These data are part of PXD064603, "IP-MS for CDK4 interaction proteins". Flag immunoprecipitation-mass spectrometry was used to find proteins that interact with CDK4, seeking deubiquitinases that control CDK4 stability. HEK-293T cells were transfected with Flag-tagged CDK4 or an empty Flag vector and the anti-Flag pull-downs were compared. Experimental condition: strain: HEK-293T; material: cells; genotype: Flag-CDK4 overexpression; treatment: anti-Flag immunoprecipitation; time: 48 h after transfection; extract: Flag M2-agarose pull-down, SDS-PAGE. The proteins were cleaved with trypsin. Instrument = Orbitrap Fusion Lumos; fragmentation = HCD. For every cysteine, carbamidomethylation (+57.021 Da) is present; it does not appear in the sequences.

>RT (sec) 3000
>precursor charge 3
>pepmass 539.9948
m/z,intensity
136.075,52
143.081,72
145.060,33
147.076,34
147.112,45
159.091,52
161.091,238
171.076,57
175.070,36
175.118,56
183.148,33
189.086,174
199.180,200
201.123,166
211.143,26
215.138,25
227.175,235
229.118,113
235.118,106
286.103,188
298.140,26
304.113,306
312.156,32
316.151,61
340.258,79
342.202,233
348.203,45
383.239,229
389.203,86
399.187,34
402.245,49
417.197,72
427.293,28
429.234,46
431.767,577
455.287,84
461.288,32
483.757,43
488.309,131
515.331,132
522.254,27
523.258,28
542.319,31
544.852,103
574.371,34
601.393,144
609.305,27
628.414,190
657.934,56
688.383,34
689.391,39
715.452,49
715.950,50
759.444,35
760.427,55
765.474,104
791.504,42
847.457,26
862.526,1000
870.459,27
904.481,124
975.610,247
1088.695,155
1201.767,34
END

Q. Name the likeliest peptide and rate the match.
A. TSDIIILPHIILNR (firm, 99%)

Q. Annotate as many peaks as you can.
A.
161.091: a2
171.076: b2-H2O
175.118: y1
183.148: internal LP-CO
189.086: b2
199.180: internal II-CO
201.123: internal DI-CO
211.143: internal LP
227.175: internal II
229.118: internal DI
235.118: internal PH
286.103: b3-H2O
298.140: internal SDI-H2O
304.113: b3
316.151: internal SDI
340.258: internal III
342.202: internal DII
348.203: internal LPH
383.239: y6(2+)
389.203: a4
399.187: b4-H2O
402.245: y3
417.197: b4
429.234: internal SDII
431.767: y7(2+)
455.287: internal DIII
461.288: internal ILPH
488.309: y8(2+)
515.331: y4
544.852: y9(2+)
574.371: internal PHIIL
601.393: y10(2+)
628.414: y5
657.934: y11(2+)
715.452: y12(2+)
715.950: y12(2+) isotope
765.474: y6
862.526: y7
975.610: y8
1088.695: y9